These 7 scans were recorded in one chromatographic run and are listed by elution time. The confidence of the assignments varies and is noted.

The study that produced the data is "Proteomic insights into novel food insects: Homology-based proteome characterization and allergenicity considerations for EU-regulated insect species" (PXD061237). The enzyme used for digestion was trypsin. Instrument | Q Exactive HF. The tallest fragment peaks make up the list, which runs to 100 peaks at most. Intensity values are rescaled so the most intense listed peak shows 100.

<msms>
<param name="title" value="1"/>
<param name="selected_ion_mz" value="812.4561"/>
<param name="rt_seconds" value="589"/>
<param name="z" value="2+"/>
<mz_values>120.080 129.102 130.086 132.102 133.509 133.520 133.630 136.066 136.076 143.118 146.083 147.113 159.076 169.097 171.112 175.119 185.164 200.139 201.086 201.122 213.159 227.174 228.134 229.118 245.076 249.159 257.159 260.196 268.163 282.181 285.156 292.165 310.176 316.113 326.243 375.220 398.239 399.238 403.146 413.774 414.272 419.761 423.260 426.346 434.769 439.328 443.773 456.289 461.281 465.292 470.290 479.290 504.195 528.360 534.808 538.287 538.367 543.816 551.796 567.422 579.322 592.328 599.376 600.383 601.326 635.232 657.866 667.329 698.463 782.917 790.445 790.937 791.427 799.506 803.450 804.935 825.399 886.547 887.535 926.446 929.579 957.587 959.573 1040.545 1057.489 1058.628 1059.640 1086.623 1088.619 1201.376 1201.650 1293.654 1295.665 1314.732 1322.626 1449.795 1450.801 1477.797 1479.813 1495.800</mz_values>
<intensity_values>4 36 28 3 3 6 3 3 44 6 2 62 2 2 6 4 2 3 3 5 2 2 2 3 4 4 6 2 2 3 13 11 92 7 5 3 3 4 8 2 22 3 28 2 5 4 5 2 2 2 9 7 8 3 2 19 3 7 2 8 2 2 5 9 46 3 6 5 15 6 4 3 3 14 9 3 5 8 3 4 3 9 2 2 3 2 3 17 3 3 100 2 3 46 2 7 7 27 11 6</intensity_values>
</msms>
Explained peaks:
* 1201.650 = b11
* 310.176 = y2
* 147.113 = y1
* 601.326 = b11 2+
* 1314.732 = b12
* 136.076 = immonium Y
* 129.102 = y1-H2O
* 130.086 = y1-NH3
* 423.260 = y3
* 1477.797 = b13
* 538.287 = y4
* 1086.623 = b10
* 698.463 = b6
* 799.506 = b7
* 292.165 = y2-H2O
* 803.450 = p-H2O 2+
* 470.290 = b9-H2O 2+
* 957.587 = b9
* 886.547 = b8
* 567.422 = b5
* 403.146 = SAED internal
* 316.113 = AED internal
* 1450.801 = a13 iso1
* 479.290 = b9 2+
* 1449.795 = a13
* 543.816 = b10 2+
* 657.866 = b12 2+
* 143.118 = a2
* 171.112 = b2
* 667.329 = y5
* 434.769 = b8-H2O 2+
* 443.773 = b8 2+
* 201.122 = DL-CO internal
* 825.399 = y7
* 926.446 = y8
* 245.076 = ED internal
* 201.086 = AE internal
* 229.118 = DL internal
* 528.360 = K(me3)LLM internal
* 1057.489 = y9
* 929.579 = a9
* 1058.628 = a10
* 534.808 = b10-H2O 2+
* 159.076 = SA internal
* 592.328 = b11-H2O 2+
* 227.174 = LL internal
Top hit: VAK(me3)LLMTSAEDLYK
Estimated confidence: 65%

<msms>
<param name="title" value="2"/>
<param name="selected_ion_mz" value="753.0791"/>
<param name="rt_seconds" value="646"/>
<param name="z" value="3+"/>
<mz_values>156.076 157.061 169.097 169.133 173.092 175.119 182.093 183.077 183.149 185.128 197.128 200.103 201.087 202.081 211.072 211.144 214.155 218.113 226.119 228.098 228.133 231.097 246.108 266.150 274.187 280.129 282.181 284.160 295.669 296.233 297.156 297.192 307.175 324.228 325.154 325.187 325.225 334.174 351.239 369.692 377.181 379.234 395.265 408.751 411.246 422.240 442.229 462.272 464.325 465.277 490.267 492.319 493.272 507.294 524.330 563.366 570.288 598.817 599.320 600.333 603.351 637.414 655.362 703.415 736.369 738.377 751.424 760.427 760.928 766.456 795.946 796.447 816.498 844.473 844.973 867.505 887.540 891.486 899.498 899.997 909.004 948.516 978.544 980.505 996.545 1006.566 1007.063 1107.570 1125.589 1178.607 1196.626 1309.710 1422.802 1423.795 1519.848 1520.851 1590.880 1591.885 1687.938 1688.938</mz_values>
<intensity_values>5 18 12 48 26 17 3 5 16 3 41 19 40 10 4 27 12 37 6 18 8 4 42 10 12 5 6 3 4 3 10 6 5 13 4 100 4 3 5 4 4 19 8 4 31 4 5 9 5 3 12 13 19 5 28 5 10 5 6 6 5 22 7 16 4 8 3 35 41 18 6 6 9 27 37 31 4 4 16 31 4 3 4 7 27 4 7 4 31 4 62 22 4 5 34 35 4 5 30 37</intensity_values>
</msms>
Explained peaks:
* 325.187 = PVQ internal
* 1196.626 = y10
* 169.133 = PV-CO internal
* 246.108 = b2
* 197.128 = PV internal
* 760.928 = y13 2+ iso1
* 201.087 = AE internal
* 1688.938 = y15 iso1
* 218.113 = a2
* 844.973 = y15 2+ iso1
* 760.427 = y13 2+
* 1520.851 = y13 iso1
* 1519.848 = y13
* 899.997 = y16-NH3 2+
* 1125.589 = y9
* 411.246 = y3
* 867.505 = y7
* 1687.938 = y15
* 524.330 = y4
* 996.545 = y8
* 211.144 = PL internal
* 844.473 = y15 2+
* 173.092 = AE-CO internal
* 1309.710 = y11
* 637.414 = y5
* 379.234 = PAPL internal
* 228.098 = b2-H2O
* 766.456 = y6
* 175.119 = y1
* 183.149 = PL-CO internal
* 899.498 = y16-H2O 2+
* 324.228 = PLI internal
* 492.319 = PAPLI internal
* 274.187 = y2
* 169.097 = PA internal
* 490.267 = y8-NH3 2+
* 570.288 = b5
* 297.156 = QPA internal
* 266.150 = PAP internal
* 228.133 = VQ internal
* 395.265 = APLI internal
* 738.377 = b7
* 1007.063 = y18 2+ iso1
* 655.362 = y11 2+
* 796.447 = y14 2+ iso1
* 226.119 = QP internal
* 795.946 = y14 2+
* 282.181 = APL internal
* 599.320 = y10 2+ iso1
* 183.077 = AE-H2O internal
* 1423.795 = y12 iso1
* 1591.885 = y14 iso1
* 442.229 = b4
* 598.817 = y10 2+
* 422.240 = PVQP internal
* 1590.880 = y14
* 1006.566 = y18 2+
* 1178.607 = y10-H2O
* 1422.802 = y12
* 231.097 = ET internal
* 325.154 = b3-H2O
* 1107.570 = y9-H2O
* 978.544 = y8-H2O
* 751.424 = y13-H2O 2+
* 948.516 = b9
* 185.128 = IA internal
* 284.160 = SPV internal
Top hit: (cam)-TSPVQPAPLIAEETEIIHVR
Estimated confidence: 65%

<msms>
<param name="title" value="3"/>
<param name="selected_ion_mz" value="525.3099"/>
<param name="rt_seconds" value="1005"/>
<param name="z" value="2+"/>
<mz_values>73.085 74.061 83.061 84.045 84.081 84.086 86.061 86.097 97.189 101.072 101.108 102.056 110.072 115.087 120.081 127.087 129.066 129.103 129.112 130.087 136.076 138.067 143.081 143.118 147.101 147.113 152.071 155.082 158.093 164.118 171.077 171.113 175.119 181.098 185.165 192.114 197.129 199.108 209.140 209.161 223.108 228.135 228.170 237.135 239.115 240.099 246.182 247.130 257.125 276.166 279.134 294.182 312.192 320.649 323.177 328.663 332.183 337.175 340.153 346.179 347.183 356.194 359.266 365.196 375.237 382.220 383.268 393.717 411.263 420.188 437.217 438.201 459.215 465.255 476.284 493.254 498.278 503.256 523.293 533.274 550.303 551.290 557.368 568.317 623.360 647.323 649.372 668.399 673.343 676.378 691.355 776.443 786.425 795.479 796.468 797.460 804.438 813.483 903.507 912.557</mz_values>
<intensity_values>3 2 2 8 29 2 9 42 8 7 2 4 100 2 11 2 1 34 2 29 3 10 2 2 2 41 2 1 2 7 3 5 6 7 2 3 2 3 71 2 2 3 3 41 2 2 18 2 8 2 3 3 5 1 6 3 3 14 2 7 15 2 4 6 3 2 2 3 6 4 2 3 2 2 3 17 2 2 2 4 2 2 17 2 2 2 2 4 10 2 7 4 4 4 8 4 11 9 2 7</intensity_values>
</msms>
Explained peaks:
* 110.072 = immonium H
* 209.140 = a2
* 86.097 = immonium L/I
* 237.135 = b2
* 147.113 = y1
* 129.103 = y1-H2O
* 130.087 = y1-NH3
* 84.081 = immonium K-NH3
* 246.182 = y2
* 557.368 = y5
* 493.254 = b4
* 347.183 = b3-H2O
* 337.175 = b6-H2O 2+
* 804.438 = b7
* 673.343 = b6-H2O
* 813.483 = y7
* 84.045 = immonium Q-NH3
* 257.125 = QQ internal
* 691.355 = b6
* 101.072 = immonium Q
* 346.179 = b6 2+
* 181.098 = PT-H2O internal
* 912.557 = y8
* 411.263 = PTLV internal
* 365.196 = b3
* 312.192 = PTL internal
* 171.113 = PT-CO internal
* 776.443 = a7
* 786.425 = b7-H2O
* 795.479 = y7-H2O
* 359.266 = y3
* 668.399 = y6-NH3
* 199.108 = PT internal
* 294.182 = PTL-H2O internal
* 393.717 = b7-H2O 2+
* 228.170 = y2-H2O
* 228.135 = VQ internal
* 356.194 = VQQ internal
* 247.130 = b4 2+
* 74.061 = immonium T
* 903.507 = b8
* 101.108 = immonium K
* 465.255 = a4
Top hit: HVQQPTLVK
Estimated confidence: 99%
Share of listed intensity explained: 78%
Backbone bonds with an ion: 7 of 8

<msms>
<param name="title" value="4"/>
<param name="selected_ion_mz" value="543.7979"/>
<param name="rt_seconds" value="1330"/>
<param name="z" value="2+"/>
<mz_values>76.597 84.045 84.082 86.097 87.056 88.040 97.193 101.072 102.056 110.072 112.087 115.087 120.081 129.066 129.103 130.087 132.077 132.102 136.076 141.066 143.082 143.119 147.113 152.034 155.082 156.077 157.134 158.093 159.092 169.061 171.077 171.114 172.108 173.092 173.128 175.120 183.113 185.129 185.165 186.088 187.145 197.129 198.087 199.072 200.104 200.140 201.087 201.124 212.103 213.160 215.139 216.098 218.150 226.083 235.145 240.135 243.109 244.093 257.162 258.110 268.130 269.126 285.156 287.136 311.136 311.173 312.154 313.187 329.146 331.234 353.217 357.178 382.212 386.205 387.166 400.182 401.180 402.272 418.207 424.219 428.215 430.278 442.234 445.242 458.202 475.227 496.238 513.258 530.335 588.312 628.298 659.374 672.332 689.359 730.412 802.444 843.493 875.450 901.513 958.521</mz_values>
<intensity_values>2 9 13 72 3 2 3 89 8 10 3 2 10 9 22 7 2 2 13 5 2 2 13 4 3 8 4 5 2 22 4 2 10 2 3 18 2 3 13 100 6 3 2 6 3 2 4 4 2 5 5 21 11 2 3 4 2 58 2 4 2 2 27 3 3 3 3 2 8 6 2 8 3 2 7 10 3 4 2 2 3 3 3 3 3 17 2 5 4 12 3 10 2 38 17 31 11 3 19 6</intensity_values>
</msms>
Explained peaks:
* 101.072 = a1
* 86.097 = immonium L/I
* 244.093 = b2
* 129.103 = y1-H2O
* 216.098 = a2
* 730.412 = y7
* 84.082 = immonium K-NH3
* 147.113 = y1
* 843.493 = y8
* 218.150 = y2
* 659.374 = y6
* 400.182 = AEQA internal
* 129.066 = b1
* 84.045 = immonium E-H2O
* 329.146 = AEQ internal
* 102.056 = immonium E
* 357.178 = b3
* 130.087 = y1-NH3
* 331.234 = y3
* 958.521 = y9
* 530.335 = y5
* 402.272 = y4
* 201.124 = y2-NH3
* 311.136 = AEQ-H2O internal
* 428.215 = b4
* 442.234 = LAEQ internal
* 88.040 = immonium D
* 200.140 = y2-H2O
* 313.187 = QAI internal
* 226.083 = b2-H2O
Top hit: (cam)-ADLAEQAIAK
Estimated confidence: 85%
Share of listed intensity explained: 46%
Backbone bonds with an ion: 9 of 9

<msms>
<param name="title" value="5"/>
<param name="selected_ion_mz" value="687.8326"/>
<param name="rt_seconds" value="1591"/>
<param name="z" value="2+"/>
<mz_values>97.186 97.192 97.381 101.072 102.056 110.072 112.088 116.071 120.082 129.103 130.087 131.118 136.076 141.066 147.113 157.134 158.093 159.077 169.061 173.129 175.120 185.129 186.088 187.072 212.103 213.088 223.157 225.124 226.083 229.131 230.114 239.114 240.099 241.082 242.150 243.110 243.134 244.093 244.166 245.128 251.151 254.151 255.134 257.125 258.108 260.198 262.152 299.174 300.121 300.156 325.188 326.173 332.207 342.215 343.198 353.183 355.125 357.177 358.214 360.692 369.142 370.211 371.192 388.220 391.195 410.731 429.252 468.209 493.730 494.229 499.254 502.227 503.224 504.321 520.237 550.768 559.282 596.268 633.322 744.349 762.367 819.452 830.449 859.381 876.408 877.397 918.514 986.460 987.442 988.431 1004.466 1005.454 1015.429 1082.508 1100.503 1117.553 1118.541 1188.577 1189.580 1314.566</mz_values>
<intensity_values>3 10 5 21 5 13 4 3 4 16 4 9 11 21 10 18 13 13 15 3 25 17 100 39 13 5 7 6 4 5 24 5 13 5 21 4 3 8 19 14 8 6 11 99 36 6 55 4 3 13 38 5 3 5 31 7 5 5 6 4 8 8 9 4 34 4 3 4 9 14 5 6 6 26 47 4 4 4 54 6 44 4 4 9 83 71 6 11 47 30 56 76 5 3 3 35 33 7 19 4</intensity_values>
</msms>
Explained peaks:
* 876.408 = y7
* 1004.466 = y8
* 262.152 = y2
* 633.322 = y5
* 520.237 = y4
* 987.442 = y8-NH3
* 762.367 = y6
* 187.072 = b2
* 258.108 = b3
* 1117.553 = y9
* 391.195 = y3
* 343.198 = a4
* 175.120 = y1
* 230.114 = a3
* 101.072 = immonium Q
* 242.150 = LQ internal
* 157.134 = AL-CO internal
* 185.129 = AL internal
* 169.061 = b2-H2O
* 494.229 = y8-NH3 2+
* 245.128 = y2-NH3
* 300.156 = N(deam)AL internal
* 240.099 = b3-H2O
* 158.093 = y1-NH3
* 159.077 = a2
* 986.460 = y8-H2O
* 493.730 = y8-H2O 2+
* 859.381 = y7-NH3
* 371.192 = b4
* 244.093 = NE internal
* 1188.577 = y10
* 353.183 = b4-H2O
* 225.124 = EL-H2O internal
* 744.349 = y6-H2O
* 502.227 = y4-H2O
* 102.056 = immonium E
* 241.082 = b3-NH3
* 357.177 = NEL internal
* 499.254 = b5
* 226.083 = NE-H2O internal
* 550.768 = y9-NH3 2+
* 243.110 = QN internal
* 596.268 = b6-NH3
* 112.088 = immonium R-NH3
* 559.282 = y9 2+
* 243.134 = EL internal
Top hit: AN(deam)ALQNELEESR
Estimated confidence: 75%
Could also be: ANALQ(deam)NELEESR, 10%

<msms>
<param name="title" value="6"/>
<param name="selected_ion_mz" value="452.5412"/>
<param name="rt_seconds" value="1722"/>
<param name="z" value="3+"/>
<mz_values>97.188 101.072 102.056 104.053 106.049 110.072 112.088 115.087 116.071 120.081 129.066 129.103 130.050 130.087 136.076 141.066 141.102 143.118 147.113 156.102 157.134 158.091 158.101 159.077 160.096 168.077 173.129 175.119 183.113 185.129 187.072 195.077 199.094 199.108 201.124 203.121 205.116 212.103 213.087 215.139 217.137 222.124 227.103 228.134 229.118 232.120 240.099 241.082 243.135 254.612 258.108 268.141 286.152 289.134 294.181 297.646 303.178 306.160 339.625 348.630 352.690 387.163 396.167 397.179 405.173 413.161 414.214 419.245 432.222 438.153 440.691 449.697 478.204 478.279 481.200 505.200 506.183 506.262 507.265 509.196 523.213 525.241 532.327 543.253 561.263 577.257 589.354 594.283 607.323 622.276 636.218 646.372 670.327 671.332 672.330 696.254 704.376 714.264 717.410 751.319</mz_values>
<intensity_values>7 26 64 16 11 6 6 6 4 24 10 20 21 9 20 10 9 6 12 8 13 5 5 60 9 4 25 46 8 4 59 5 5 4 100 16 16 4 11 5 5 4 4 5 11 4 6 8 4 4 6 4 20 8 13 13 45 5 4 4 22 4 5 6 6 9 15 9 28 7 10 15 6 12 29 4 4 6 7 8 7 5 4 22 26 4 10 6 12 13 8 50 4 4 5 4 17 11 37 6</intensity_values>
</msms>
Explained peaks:
* 201.124 = a2
* 102.056 = immonium E
* 175.119 = y1
* 303.178 = y2
* 432.222 = y3
* 101.072 = immonium Q
* 561.263 = y4
* 543.253 = y4-H2O
* 286.152 = y2-NH3
* 414.214 = y3-H2O
* 449.697 = y7 2+
* 714.264 = y5
* 229.118 = b2
* 440.691 = y7-H2O 2+
* 112.088 = immonium R-NH3
* 405.173 = y6-H2O 2+
* 158.091 = y1-NH3
* 696.254 = y5-H2O
* 348.630 = y5-H2O 2+
Top hit: DIQTALEEEQR and an aluminium ion in place of three protons (+23.958 Da), position not fixed by the fragments
Estimated confidence: 90%

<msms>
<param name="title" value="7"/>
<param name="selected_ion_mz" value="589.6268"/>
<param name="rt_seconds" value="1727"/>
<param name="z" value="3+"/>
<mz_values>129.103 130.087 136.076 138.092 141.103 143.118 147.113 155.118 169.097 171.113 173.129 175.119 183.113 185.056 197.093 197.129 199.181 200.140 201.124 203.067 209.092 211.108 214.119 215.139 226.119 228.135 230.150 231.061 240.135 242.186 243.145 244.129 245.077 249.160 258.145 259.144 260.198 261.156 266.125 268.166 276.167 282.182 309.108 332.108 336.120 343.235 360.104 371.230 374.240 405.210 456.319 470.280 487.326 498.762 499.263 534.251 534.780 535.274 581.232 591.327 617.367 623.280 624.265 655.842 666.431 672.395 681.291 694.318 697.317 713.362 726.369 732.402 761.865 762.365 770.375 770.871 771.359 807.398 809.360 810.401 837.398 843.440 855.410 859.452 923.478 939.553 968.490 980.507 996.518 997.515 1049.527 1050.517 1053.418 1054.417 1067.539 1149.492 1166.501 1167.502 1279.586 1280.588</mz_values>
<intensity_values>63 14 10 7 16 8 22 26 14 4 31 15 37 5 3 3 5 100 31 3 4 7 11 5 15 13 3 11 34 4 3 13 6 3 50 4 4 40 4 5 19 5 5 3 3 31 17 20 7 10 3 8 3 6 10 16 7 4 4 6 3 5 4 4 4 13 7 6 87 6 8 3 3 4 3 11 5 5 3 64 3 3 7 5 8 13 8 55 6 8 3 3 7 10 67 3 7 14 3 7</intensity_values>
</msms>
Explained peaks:
* 200.140 = a2
* 697.317 = b12 2+
* 1067.539 = y9
* 129.103 = y1-H2O
* 261.156 = y2
* 147.113 = y1
* 360.104 = N(deam)DE internal
* 130.087 = y1-NH3
* 244.129 = y2-NH3
* 228.135 = b2
* 374.240 = y3
* 211.108 = b2-NH3
* 498.762 = y8 2+
* 996.518 = y8
* 771.359 = b7
* 859.452 = y7
* 762.365 = y13-NH3 2+ iso1
* 487.326 = y4
* 243.145 = y2-H2O
* 1049.527 = y9-H2O
* 770.375 = y13 2+
* 761.865 = y13-NH3 2+
* 1050.517 = y9-NH3
Top hit: NLN(deam)DEIAHQDELINK
Estimated confidence: 90%
Share of listed intensity explained: 37%
Backbone bonds with an ion: 8 of 14